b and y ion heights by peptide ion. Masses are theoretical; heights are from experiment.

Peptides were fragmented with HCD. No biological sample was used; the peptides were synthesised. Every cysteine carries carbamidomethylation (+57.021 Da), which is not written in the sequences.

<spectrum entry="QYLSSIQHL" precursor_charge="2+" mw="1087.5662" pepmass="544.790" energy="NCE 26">
<peakList>
  <ion Mz="132.102" rel="300" ion="y1"/>
  <ion Mz="269.161" rel="360" ion="y2"/>
  <ion Mz="292.129" rel="225" ion="b2"/>
  <ion Mz="342.687" rel="35" ion="y6 2+"/>
  <ion Mz="397.219" rel="89" ion="y3"/>
  <ion Mz="399.229" rel="35" ion="y7 2+"/>
  <ion Mz="405.213" rel="133" ion="b3"/>
  <ion Mz="479.243" rel="159" ion="b8 2+"/>
  <ion Mz="510.303" rel="158" ion="y4"/>
  <ion Mz="597.336" rel="356" ion="y5"/>
  <ion Mz="684.367" rel="999" ion="y6"/>
  <ion Mz="797.452" rel="651" ion="y7"/>
  <ion Mz="957.479" rel="129" ion="b8"/>
  <ion Mz="960.515" rel="93" ion="y8"/>
</peakList>
</spectrum>

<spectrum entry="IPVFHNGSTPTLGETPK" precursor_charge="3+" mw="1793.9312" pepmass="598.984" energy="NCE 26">
<peakList>
  <ion Mz="147.113" rel="9" ion="y1"/>
  <ion Mz="211.144" rel="79" ion="b2"/>
  <ion Mz="244.166" rel="87" ion="y2"/>
  <ion Mz="297.674" rel="5" ion="b5 2+"/>
  <ion Mz="310.213" rel="15" ion="b3"/>
  <ion Mz="322.684" rel="25" ion="y6 2+"/>
  <ion Mz="345.213" rel="38" ion="y3"/>
  <ion Mz="354.695" rel="22" ion="b6 2+"/>
  <ion Mz="373.208" rel="5" ion="y7 2+"/>
  <ion Mz="383.206" rel="63" ion="b7 2+"/>
  <ion Mz="421.735" rel="999" ion="y8 2+"/>
  <ion Mz="426.722" rel="74" ion="b8 2+"/>
  <ion Mz="457.281" rel="4" ion="b4"/>
  <ion Mz="472.258" rel="93" ion="y9 2+"/>
  <ion Mz="474.256" rel="20" ion="y4"/>
  <ion Mz="477.246" rel="94" ion="b9 2+"/>
  <ion Mz="525.772" rel="5" ion="b10 2+"/>
  <ion Mz="531.277" rel="277" ion="y5"/>
  <ion Mz="576.296" rel="65" ion="b11 2+"/>
  <ion Mz="594.340" rel="27" ion="b5"/>
  <ion Mz="601.307" rel="7" ion="y12 2+"/>
  <ion Mz="632.838" rel="15" ion="b12 2+"/>
  <ion Mz="644.361" rel="201" ion="y6"/>
  <ion Mz="661.349" rel="14" ion="b13 2+"/>
  <ion Mz="669.836" rel="64" ion="y13 2+"/>
  <ion Mz="708.383" rel="13" ion="b6"/>
  <ion Mz="725.870" rel="20" ion="b14 2+"/>
  <ion Mz="743.370" rel="97" ion="y14 2+"/>
  <ion Mz="745.409" rel="164" ion="y7"/>
  <ion Mz="765.404" rel="22" ion="b7"/>
  <ion Mz="776.394" rel="8" ion="b15 2+"/>
  <ion Mz="792.904" rel="235" ion="y15 2+"/>
  <ion Mz="841.431" rel="831" ion="y16 2+"/>
  <ion Mz="842.462" rel="665" ion="y8"/>
  <ion Mz="852.436" rel="56" ion="b8"/>
  <ion Mz="943.509" rel="52" ion="y9"/>
  <ion Mz="953.484" rel="159" ion="b9"/>
  <ion Mz="1030.542" rel="21" ion="y10"/>
  <ion Mz="1087.563" rel="34" ion="y11"/>
  <ion Mz="1151.584" rel="16" ion="b11"/>
  <ion Mz="1201.606" rel="19" ion="y12"/>
  <ion Mz="1338.665" rel="5" ion="y13"/>
</peakList>
</spectrum>

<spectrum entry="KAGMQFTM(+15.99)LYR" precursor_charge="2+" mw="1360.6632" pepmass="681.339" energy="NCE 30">
<peakList>
  <ion Mz="175.119" rel="646" ion="y1"/>
  <ion Mz="200.139" rel="302" ion="b2"/>
  <ion Mz="257.161" rel="87" ion="b3"/>
  <ion Mz="338.182" rel="218" ion="y2"/>
  <ion Mz="388.201" rel="187" ion="b4"/>
  <ion Mz="451.266" rel="155" ion="y3"/>
  <ion Mz="516.260" rel="142" ion="b5"/>
  <ion Mz="598.302" rel="64" ion="y4"/>
  <ion Mz="699.349" rel="307" ion="y5"/>
  <ion Mz="764.376" rel="74" ion="b7"/>
  <ion Mz="846.418" rel="488" ion="y6"/>
  <ion Mz="974.476" rel="505" ion="y7"/>
  <ion Mz="1024.495" rel="74" ion="b9"/>
  <ion Mz="1105.517" rel="179" ion="y8"/>
  <ion Mz="1162.538" rel="999" ion="y9"/>
  <ion Mz="1187.559" rel="59" ion="b10"/>
  <ion Mz="1233.575" rel="880" ion="y10"/>
</peakList>
</spectrum>

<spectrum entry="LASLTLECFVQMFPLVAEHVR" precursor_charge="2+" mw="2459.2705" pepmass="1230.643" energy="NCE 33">
<peakList>
  <ion Mz="175.119" rel="319" ion="y1"/>
  <ion Mz="185.128" rel="100" ion="b2"/>
  <ion Mz="272.160" rel="131" ion="b3"/>
  <ion Mz="411.246" rel="122" ion="y3"/>
  <ion Mz="540.289" rel="88" ion="y4"/>
  <ion Mz="611.326" rel="289" ion="y5"/>
  <ion Mz="710.394" rel="215" ion="y6"/>
  <ion Mz="920.531" rel="999" ion="y8"/>
  <ion Mz="1067.600" rel="549" ion="y9"/>
  <ion Mz="1198.640" rel="347" ion="y10"/>
  <ion Mz="1326.699" rel="450" ion="y11"/>
  <ion Mz="1425.767" rel="314" ion="y12"/>
  <ion Mz="1572.836" rel="95" ion="y13"/>
</peakList>
</spectrum>

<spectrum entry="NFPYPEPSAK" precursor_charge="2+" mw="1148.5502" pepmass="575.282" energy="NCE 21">
<peakList>
  <ion Mz="147.113" rel="2" ion="y1"/>
  <ion Mz="262.119" rel="364" ion="b2"/>
  <ion Mz="314.669" rel="3" ion="y6 2+"/>
  <ion Mz="359.171" rel="34" ion="b3"/>
  <ion Mz="396.200" rel="2" ion="y7 2+"/>
  <ion Mz="402.235" rel="25" ion="y4"/>
  <ion Mz="444.727" rel="999" ion="y8 2+"/>
  <ion Mz="518.261" rel="62" ion="y9 2+"/>
  <ion Mz="522.235" rel="12" ion="b4"/>
  <ion Mz="531.277" rel="2" ion="y5"/>
  <ion Mz="628.330" rel="225" ion="y6"/>
  <ion Mz="748.330" rel="3" ion="b6"/>
  <ion Mz="791.393" rel="45" ion="y7"/>
  <ion Mz="888.446" rel="966" ion="y8"/>
</peakList>
</spectrum>

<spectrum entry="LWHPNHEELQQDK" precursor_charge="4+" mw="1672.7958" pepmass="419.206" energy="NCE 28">
<peakList>
  <ion Mz="147.113" rel="214" ion="y1"/>
  <ion Mz="195.603" rel="8" ion="y3 2+"/>
  <ion Mz="219.118" rel="58" ion="b3 2+"/>
  <ion Mz="259.632" rel="15" ion="y4 2+"/>
  <ion Mz="262.140" rel="219" ion="y2"/>
  <ion Mz="300.171" rel="131" ion="b2"/>
  <ion Mz="305.480" rel="21" ion="b7 3+"/>
  <ion Mz="316.174" rel="21" ion="y5 2+"/>
  <ion Mz="348.495" rel="155" ion="b8 3+"/>
  <ion Mz="386.189" rel="13" ion="b9 3+"/>
  <ion Mz="390.198" rel="230" ion="y3"/>
  <ion Mz="393.196" rel="111" ion="b6 2+"/>
  <ion Mz="413.198" rel="84" ion="y10 3+"/>
  <ion Mz="428.876" rel="12" ion="b10 3+"/>
  <ion Mz="437.230" rel="350" ion="b3"/>
  <ion Mz="457.717" rel="249" ion="b7 2+"/>
  <ion Mz="458.885" rel="125" ion="y11 3+"/>
  <ion Mz="509.904" rel="194" ion="b12 3+"/>
  <ion Mz="513.746" rel="115" ion="y8 2+"/>
  <ion Mz="518.257" rel="179" ion="y4"/>
  <ion Mz="520.911" rel="331" ion="y12 3+"/>
  <ion Mz="522.238" rel="999" ion="b8 2+"/>
  <ion Mz="534.282" rel="11" ion="b4"/>
  <ion Mz="570.768" rel="49" ion="y9 2+"/>
  <ion Mz="578.780" rel="260" ion="b9 2+"/>
  <ion Mz="619.294" rel="560" ion="y10 2+"/>
  <ion Mz="631.341" rel="152" ion="y5"/>
  <ion Mz="642.810" rel="58" ion="b10 2+"/>
  <ion Mz="648.325" rel="25" ion="b5"/>
  <ion Mz="687.823" rel="65" ion="y11 2+"/>
  <ion Mz="760.384" rel="80" ion="y6"/>
  <ion Mz="785.384" rel="37" ion="b6"/>
  <ion Mz="889.426" rel="45" ion="y7"/>
  <ion Mz="914.427" rel="12" ion="b7"/>
  <ion Mz="1026.485" rel="34" ion="y8"/>
  <ion Mz="1043.469" rel="52" ion="b8"/>
  <ion Mz="1140.528" rel="10" ion="y9"/>
  <ion Mz="1156.553" rel="12" ion="b9"/>
</peakList>
</spectrum>

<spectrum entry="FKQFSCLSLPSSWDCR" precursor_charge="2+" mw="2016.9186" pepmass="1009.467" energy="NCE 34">
<peakList>
  <ion Mz="175.119" rel="123" ion="y1"/>
  <ion Mz="276.171" rel="251" ion="b2"/>
  <ion Mz="335.150" rel="979" ion="y2"/>
  <ion Mz="404.229" rel="254" ion="b3"/>
  <ion Mz="450.177" rel="104" ion="y3"/>
  <ion Mz="907.373" rel="999" ion="y7"/>
  <ion Mz="1020.457" rel="162" ion="y8"/>
  <ion Mz="1107.489" rel="514" ion="y9"/>
  <ion Mz="1220.573" rel="149" ion="y10"/>
  <ion Mz="1380.604" rel="211" ion="y11"/>
  <ion Mz="1467.635" rel="265" ion="y12"/>
  <ion Mz="1614.704" rel="256" ion="y13"/>
  <ion Mz="1742.762" rel="138" ion="y14"/>
</peakList>
</spectrum>